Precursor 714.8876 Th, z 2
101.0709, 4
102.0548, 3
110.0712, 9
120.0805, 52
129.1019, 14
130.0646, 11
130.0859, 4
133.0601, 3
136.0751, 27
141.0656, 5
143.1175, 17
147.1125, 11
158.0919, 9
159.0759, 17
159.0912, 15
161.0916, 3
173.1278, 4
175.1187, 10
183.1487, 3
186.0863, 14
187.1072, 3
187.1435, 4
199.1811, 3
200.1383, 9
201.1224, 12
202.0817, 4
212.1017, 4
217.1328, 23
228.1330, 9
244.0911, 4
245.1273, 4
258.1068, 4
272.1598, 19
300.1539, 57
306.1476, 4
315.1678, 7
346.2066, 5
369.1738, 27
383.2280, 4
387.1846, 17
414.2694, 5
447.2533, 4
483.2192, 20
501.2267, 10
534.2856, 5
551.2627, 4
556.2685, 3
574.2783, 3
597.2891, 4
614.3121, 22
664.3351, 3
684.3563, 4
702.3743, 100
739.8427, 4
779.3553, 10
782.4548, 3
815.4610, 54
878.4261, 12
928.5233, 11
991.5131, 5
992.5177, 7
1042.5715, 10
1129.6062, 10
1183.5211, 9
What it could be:
1. [+27.9949]-SALSNIIPASTGAAK	35%
2. SALS[+27.9949]NIIPASTGAAK	20%
Positional isomers that this scan does not fully resolve.
Precursor neutral mass: 1427.761 Da
Explained peaks under the best match:
mz,ion
702.3743,y8
300.1539,b3
815.4610,y9
369.1738,b4-18
614.3121,b6
483.2192,b5-18
272.1598,a3
159.0759,a2
387.1846,b4
129.1019,y1-18
201.1224,y2-17
147.1125,y1
1042.5715,y11
501.2267,b5
1129.6062,y12
200.1383,y2-18
228.1330,internal NI
346.2066,y4
534.2856,y6
447.2533,y5
202.0817,internal SN
130.0859,y1-17
597.2891,b6-17
684.3563,y8-18

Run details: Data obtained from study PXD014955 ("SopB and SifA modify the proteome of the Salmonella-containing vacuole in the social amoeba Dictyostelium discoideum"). The study's record names Dictyostelium discoideum and Salmonella enterica subsp. enterica serovar Typhimurium str. 14028S. The sample: fraction: gel slice 7. Proteins were cut into peptides with trypsin. Fragmentation by HCD; spectra measured on Q Exactive.